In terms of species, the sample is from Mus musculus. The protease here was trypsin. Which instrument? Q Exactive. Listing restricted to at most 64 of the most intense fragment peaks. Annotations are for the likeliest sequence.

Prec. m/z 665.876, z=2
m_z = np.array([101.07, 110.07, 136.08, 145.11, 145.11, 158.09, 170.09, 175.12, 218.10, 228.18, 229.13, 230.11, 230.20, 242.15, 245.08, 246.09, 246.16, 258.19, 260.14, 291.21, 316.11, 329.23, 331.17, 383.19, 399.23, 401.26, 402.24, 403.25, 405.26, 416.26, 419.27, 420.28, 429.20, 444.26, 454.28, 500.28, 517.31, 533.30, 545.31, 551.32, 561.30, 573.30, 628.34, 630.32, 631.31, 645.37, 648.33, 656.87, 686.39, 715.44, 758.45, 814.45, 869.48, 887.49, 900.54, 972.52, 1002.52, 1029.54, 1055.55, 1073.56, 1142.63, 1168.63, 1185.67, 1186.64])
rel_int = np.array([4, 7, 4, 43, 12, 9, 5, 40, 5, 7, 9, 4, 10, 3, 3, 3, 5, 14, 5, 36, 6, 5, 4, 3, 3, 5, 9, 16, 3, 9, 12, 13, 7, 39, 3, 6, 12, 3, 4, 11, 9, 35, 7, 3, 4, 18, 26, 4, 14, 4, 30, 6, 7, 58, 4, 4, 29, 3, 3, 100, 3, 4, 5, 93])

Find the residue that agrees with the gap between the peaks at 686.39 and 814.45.
The peaks are 128.06 apart, matching glutamine (Q) with residue mass 128.06.

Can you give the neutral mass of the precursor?
1329.737 Da, from (m/z − 1.00728) × 2.

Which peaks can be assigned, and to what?
175.12 y1+ +R; 246.16 y2+ +A; 416.26 y4+ +GL; 517.31 y5+ +T; 645.37 y6+ +Q; 758.45 y7+ +I; 887.49 y8+ +E; 1002.52 y9+ +D; 1073.56 y10+ +A; 258.19 b1+ +[+144.1021]-I; 329.23 b2+ +A; 444.26 b3+ +D; 573.30 b4+ +E; 686.39 b5+ +I; 814.45 b6+ +Q; 972.52 b8+ +TG; 158.09 y1-NH3+; 229.13 y2-NH3+; 399.23 y4-NH3+; 500.28 y5-NH3+; 628.34 y6-NH3+; 869.48 y8-H2O+; 1055.55 y10-H2O+; 230.20 a1+; 545.31 a4+; 656.87 prec-H2O++; 230.11 internal QT; 242.15 internal IQ; 245.08 internal DE; 316.11 internal ADE; 429.20 internal ADEI; 101.07 immonium Q; 145.11 tag ion

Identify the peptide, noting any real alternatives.
[+144.1021]-IADEIQTGLAR
Estimated confidence: 99%

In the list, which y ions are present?
y1, y2, y4, y5, y6, y7, y8, y9 and y10.

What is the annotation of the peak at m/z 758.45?
The ion at m/z 758.45 is y7+, corresponding to the last 7 residues (IQTGLAR), charge 1+.